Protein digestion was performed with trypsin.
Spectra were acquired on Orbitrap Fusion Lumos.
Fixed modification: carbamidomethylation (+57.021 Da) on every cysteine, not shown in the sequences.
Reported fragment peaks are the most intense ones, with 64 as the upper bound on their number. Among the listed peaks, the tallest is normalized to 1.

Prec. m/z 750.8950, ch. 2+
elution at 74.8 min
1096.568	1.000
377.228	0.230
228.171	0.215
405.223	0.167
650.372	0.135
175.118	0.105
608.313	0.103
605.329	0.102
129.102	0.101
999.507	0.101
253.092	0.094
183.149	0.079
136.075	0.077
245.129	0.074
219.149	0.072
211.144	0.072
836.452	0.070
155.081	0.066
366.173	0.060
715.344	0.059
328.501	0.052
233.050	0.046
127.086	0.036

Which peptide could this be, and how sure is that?
GPLHPYWPQHLR (confidence 99%)

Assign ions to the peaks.
- 175.118: y(1)
- 650.372: y(5)
- 836.452: y(6)
- 999.507: y(7)
- 1096.568: y(8)
- 155.081: b(2)
- 405.223: b(4)
- 127.086: a(2)
- 377.228: a(4)
- 183.149: internal PL-CO
- 211.144: internal PL
- 136.075: imm(Y)

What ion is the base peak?
m/z 1096.568, ion y(8), the last 8 residues (PYWPQHLR), charge 1+.

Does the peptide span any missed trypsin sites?
No site was missed.

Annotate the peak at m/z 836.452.
At m/z 836.452 the ion is y(6), which denotes the last 6 residues (WPQHLR), charge 1+.